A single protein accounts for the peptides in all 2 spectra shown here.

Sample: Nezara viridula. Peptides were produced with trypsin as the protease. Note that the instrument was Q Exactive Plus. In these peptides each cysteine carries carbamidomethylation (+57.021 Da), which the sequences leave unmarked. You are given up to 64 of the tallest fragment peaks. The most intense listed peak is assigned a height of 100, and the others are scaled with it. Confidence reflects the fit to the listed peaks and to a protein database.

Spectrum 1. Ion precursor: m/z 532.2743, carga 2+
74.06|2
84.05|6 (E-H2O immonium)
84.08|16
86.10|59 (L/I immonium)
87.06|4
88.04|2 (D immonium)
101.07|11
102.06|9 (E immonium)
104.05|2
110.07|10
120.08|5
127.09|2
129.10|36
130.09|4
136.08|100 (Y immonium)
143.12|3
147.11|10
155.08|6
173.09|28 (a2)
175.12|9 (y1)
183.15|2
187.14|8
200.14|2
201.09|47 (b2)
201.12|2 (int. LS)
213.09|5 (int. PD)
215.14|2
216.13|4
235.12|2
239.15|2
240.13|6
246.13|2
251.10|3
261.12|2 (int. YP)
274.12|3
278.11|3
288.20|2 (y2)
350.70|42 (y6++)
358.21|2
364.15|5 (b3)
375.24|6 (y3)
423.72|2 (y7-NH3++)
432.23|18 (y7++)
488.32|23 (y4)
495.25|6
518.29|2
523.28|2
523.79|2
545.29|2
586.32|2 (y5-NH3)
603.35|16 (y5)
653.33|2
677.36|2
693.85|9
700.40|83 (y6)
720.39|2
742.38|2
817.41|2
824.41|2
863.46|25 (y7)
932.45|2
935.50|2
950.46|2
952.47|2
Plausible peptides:
#1 AEYPDLSLR, probability 0.99

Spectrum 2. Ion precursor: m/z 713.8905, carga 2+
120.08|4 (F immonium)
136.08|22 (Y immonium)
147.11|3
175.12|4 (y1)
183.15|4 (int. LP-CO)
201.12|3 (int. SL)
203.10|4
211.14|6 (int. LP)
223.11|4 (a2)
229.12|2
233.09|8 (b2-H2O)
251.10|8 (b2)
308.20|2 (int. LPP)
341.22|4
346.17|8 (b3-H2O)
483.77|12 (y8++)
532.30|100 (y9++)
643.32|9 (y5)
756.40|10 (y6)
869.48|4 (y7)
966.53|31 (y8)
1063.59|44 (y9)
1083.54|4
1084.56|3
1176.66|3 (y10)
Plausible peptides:
#1 YSLPPLIFSAYR, probability 0.99

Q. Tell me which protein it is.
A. Vacuolar protein sorting-associated protein 35 (NEZAVI_LOCUS11469, A0A9P0HJ43).

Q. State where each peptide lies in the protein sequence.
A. YSLPPLIFSAYR (528-539), AEYPDLSLR (575-583).

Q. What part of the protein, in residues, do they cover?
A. Coverage: 21 of 786 residues, 3%.